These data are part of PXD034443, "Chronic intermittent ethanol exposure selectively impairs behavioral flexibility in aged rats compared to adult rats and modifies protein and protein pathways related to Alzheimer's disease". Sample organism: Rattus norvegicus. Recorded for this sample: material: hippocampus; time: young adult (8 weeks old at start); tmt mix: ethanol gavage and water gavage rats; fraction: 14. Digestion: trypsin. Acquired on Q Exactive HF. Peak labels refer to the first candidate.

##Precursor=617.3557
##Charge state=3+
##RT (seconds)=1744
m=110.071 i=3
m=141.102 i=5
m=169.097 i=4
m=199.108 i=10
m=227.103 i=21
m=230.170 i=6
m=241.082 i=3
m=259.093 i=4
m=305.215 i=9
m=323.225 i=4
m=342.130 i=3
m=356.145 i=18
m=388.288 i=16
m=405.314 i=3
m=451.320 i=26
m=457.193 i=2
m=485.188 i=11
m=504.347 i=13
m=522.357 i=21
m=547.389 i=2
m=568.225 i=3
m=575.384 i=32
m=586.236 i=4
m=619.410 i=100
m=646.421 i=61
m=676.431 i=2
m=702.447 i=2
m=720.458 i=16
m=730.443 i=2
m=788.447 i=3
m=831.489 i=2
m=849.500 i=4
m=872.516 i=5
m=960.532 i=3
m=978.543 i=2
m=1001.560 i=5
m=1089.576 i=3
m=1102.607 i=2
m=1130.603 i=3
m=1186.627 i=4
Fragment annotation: [(451.320, "y1+"), (522.357, "y2+"), (619.410, "y3+"), (720.458, "y4+"), (849.500, "y5+"), (978.543, "y6+"), (504.347, "b2+"), (575.384, "b3+"), (646.421, "b4+"), (872.516, "b6+"), (1001.560, "b7+"), (1130.603, "b8+"), (702.447, "y4-H2O+"), (831.489, "y5-H2O+"), (960.532, "y6-H2O+"), (1089.576, "y7-H2O+"), (1186.627, "y8-H2O+"), (405.314, "a1+"), (547.389, "a3+"), (1102.607, "a8+"), (141.102, "AP-CO internal"), (169.097, "AP internal"), (199.108, "TP internal"), (227.103, "PE internal"), (241.082, "EE-H2O internal"), (259.093, "EE internal"), (356.145, "PEE internal"), (457.193, "EETP internal"), (485.188, "PEEE internal"), (586.236, "PEEET internal"), (305.215, "intact tag")]
Proposed peptide: K(tmtpro)AAAPEEETPAK(tmtpro) 0.75; or (tmtpro)-KAAAPEEETPAK(tmtpro) 0.20
Positional isomers that this scan does not fully resolve.
From protein: Neurofilament heavy polypeptide (Nefh, P16884); Protein positions: 950-961; Protein's organism: Rattus norvegicus; Observed mass: 1849.045 Da